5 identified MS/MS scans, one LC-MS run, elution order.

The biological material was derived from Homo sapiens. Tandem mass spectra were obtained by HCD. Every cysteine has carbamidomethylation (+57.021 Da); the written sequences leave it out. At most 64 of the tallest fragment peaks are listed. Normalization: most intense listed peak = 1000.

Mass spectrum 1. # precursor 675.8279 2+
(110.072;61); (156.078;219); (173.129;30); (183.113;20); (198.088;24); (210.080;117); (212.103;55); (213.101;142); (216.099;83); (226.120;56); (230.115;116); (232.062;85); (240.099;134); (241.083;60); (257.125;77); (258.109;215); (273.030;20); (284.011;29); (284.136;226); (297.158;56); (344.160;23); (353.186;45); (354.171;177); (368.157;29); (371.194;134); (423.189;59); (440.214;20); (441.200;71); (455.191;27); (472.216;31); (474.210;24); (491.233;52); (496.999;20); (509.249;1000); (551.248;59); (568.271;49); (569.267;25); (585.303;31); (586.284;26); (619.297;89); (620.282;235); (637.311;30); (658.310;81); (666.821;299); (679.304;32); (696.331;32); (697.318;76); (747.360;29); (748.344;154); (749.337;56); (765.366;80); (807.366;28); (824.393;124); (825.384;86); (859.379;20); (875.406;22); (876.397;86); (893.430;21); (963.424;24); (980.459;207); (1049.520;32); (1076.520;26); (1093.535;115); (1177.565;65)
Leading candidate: QELSQQQPQAGH
Match probability: 99%
Ions assigned:
509.25,y5
666.82,parent-18^2+
620.28,y6-17
284.14,y3
156.08,y1
258.11,b2
980.46,y9
354.17,b3-17
748.34,y7-17
213.10,y2
371.19,b3
240.10,b2-18
824.39,b7-18
230.12,a2
1093.54,y10
876.40,y8-17
825.38,b7-17
216.10,internal SQ
765.37,y7
257.13,internal QQ
697.32,b6-17
441.20,b4-17
1177.57,b11-18
110.07,immonium H
241.08,b2-17
297.16,internal PQA
226.12,internal QP
568.27,b5-18
353.19,b3-18
696.33,b6-18
472.22,internal SQQQ
637.31,y6
586.28,b5
1076.52,y10-17
963.42,y9-17
198.09,internal SQ-18
344.16,internal SQQ
893.43,y8
440.21,b4-18

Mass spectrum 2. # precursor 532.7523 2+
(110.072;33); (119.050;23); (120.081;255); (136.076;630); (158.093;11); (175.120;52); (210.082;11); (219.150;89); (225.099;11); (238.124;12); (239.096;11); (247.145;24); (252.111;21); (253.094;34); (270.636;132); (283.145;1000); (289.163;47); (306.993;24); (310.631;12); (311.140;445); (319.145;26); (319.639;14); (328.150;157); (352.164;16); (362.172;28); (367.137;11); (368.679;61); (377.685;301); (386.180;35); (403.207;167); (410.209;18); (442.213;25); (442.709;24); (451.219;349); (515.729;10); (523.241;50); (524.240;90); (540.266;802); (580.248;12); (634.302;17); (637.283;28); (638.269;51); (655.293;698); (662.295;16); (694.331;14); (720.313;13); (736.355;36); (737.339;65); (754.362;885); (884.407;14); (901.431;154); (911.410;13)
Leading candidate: YFVDHNNR
Match probability: 99%
Ions assigned:
283.15,a2
754.36,y6
540.27,y4
655.29,y5
136.08,immonium Y
311.14,b2
451.22,y7^2+
377.69,y6^2+
120.08,immonium F
403.21,y3
328.15,y5^2+
901.43,y7
270.64,y4^2+
524.24,parent-17^2+
219.15,internal FV-28
737.34,y6-17
368.68,y6-18^2+
175.12,y1
638.27,y5-17
523.24,y4-17
289.16,y2
736.36,y6-18
386.18,y3-17
253.09,internal DH
110.07,immonium H
637.28,y5-18
362.17,internal FVD
319.15,y5-18^2+
442.21,y7-18^2+
442.71,y7-17^2+
247.15,internal FV
252.11,internal HN
410.21,b3
634.30,a5
352.16,internal VDH
662.30,b5
884.41,y7-17
319.64,y5-17^2+
158.09,y1-17
367.14,internal DHN
225.10,internal DH-28

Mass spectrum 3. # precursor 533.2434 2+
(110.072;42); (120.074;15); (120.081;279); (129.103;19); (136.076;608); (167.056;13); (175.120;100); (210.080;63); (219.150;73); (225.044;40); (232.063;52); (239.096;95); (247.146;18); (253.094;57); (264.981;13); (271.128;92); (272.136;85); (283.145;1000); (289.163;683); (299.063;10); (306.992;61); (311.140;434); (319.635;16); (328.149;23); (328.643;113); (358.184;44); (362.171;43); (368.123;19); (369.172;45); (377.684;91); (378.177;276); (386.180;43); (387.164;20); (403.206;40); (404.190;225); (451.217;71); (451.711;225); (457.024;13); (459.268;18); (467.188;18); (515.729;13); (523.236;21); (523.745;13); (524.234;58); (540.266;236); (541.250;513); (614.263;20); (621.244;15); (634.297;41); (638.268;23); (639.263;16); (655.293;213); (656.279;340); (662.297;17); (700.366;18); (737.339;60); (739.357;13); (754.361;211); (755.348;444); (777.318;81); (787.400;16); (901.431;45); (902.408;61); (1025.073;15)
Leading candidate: YFVDHN(+0.98)NR
Match probability: 99%
Ions assigned:
283.15,a2
289.16,y2
136.08,immonium Y
541.25,y4
755.35,y6
311.14,b2
656.28,y5
120.08,immonium F
378.18,y6^2+
451.71,y7^2+
404.19,y3
328.64,y5^2+
175.12,y1
271.13,y4^2+
272.14,y2-17
777.32,b6
219.15,internal FV-28
902.41,y7
737.34,y6-18
524.23,parent-18^2+
253.09,internal DH
369.17,y6-18^2+
386.18,y3-18
362.17,internal FVD
110.07,immonium H
634.30,a5
638.27,y5-18
523.24,y4-18
387.16,y3-17
368.12,internal DHN(+0.98)
247.15,internal FV
467.19,internal VDHN(+0.98)
662.30,b5
319.64,y5-18^2+

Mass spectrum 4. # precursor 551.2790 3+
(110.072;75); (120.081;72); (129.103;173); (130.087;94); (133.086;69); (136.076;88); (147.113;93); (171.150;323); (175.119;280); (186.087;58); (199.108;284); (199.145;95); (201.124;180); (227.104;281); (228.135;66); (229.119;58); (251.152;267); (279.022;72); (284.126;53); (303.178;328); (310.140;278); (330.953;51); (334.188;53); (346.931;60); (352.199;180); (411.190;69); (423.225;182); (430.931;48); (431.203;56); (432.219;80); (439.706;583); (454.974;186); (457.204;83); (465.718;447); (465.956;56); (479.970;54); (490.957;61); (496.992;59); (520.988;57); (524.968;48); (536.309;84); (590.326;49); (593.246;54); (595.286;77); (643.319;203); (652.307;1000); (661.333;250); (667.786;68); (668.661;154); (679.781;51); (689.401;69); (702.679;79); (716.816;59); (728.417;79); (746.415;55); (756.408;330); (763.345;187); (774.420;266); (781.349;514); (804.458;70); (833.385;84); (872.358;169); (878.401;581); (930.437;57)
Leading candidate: LHTPPDLPEGYEQR
Match probability: 99%
Ions assigned:
652.31,y5
439.71,y7^2+
878.40,y7
781.35,y6
756.41,b7-18
303.18,y2
199.11,internal TP
227.10,internal PE
175.12,y1
310.14,internal PPD
251.15,b2
774.42,b7
661.33,b6
643.32,b6-18
763.35,y6-18
423.23,internal PPDL
201.12,internal DL-28
352.20,b3
136.08,immonium Y
432.22,y3
595.29,y4
110.07,immonium H
411.19,internal TPPD
229.12,internal DL
334.19,b3-18
284.13,internal PEG

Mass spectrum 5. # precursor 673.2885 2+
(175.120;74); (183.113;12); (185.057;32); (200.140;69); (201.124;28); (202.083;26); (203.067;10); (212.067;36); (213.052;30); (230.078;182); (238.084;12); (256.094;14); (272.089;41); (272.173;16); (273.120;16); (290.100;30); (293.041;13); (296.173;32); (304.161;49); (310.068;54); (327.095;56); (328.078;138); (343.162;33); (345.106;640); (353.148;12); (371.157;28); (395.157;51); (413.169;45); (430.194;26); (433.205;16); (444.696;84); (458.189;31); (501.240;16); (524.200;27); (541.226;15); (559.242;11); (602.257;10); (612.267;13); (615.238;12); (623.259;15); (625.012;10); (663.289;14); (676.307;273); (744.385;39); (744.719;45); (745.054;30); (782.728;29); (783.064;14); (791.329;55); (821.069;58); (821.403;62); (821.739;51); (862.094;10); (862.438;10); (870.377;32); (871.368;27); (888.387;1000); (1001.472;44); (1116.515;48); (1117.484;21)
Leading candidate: DNDLPDGWEER
Match probability: 99%
Ions assigned:
888.39,y7
345.11,b3
676.31,y5
230.08,b2
328.08,b3-17
444.70,y7^2+
175.12,y1
327.10,b3-18
791.33,y6
304.16,y2
1001.47,y8
212.07,b2-18
343.16,internal NDL
870.38,y7-18
458.19,b4
213.05,b2-17
871.37,y7-17
430.19,a4
202.08,a2
501.24,y8^2+
433.21,y3
602.26,y4-17